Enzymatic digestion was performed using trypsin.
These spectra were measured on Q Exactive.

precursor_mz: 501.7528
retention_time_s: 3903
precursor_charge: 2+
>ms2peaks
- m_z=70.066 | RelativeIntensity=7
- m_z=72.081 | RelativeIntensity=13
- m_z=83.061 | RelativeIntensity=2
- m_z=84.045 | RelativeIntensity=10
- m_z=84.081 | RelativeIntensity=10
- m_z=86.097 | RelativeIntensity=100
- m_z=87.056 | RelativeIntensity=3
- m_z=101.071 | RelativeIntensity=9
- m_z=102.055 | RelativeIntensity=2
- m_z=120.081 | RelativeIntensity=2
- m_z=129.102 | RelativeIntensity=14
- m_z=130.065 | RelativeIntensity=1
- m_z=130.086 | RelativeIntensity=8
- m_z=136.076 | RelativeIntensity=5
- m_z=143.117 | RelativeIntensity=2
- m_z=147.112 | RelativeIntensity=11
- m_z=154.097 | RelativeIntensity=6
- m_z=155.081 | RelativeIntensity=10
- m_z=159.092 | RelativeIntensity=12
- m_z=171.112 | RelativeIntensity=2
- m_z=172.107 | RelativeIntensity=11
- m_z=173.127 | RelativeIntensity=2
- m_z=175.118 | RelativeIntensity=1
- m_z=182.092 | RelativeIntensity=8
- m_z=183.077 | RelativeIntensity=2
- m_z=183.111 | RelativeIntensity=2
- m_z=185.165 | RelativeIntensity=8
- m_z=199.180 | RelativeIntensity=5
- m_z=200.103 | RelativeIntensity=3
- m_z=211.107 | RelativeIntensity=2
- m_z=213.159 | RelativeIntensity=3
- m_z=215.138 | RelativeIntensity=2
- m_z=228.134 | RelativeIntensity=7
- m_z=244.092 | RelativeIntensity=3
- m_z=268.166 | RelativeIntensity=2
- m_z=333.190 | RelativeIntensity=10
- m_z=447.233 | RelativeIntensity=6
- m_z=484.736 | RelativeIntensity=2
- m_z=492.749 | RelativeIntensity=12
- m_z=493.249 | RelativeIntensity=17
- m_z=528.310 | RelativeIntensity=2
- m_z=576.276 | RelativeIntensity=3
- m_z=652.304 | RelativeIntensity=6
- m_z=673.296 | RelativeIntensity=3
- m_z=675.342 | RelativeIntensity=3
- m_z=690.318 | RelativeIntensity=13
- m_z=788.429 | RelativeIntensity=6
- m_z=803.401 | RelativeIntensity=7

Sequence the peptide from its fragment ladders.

The precursor ion (m/z 501.7528, charge 2+) has a neutral mass of 1001.491 Da.

For the y series, read from the C-terminus and start from water plus a proton (19.018):
y1 147.112: +128.094 = K
y2 333.190: +186.078 = W
y3 447.233: +114.043 = N
y4 576.276: +129.043 = E
y5 690.318: +114.042 = N
y6 803.401: +113.083 = L/I
From the final y ion to the whole peptide (MH+): 199.10 = a gap consistent with A + Q

These singly charged ions give only part of the sequence: (199.10 Da)LNENWK. Any L could be I.

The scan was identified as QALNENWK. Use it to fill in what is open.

199.10 Da is QA, whose residues add up to 199.096.
Whole peptide: calculated 1001.493 Da, measured 1001.491.

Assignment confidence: 0.99
Peaks accounted for: 84.045 -> imm(E-H2O); 84.081 -> imm(K-NH3); 86.097 -> imm(L/I); 87.056 -> imm(N); 101.071 -> a1; 102.055 -> imm(E); 129.102 -> y1-H2O; 130.086 -> y1-NH3; 147.112 -> y1; 159.092 -> imm(W); 172.107 -> a2; 182.092 -> b2-H2O; 183.077 -> b2-NH3; 200.103 -> b2; 228.134 -> int(LN); 244.092 -> int(NE); 333.190 -> y2; 447.233 -> y3; 492.749 -> precursor-H2O++; 576.276 -> y4; 652.304 -> b6-H2O; 673.296 -> y5-NH3; 690.318 -> y5; 803.401 -> y6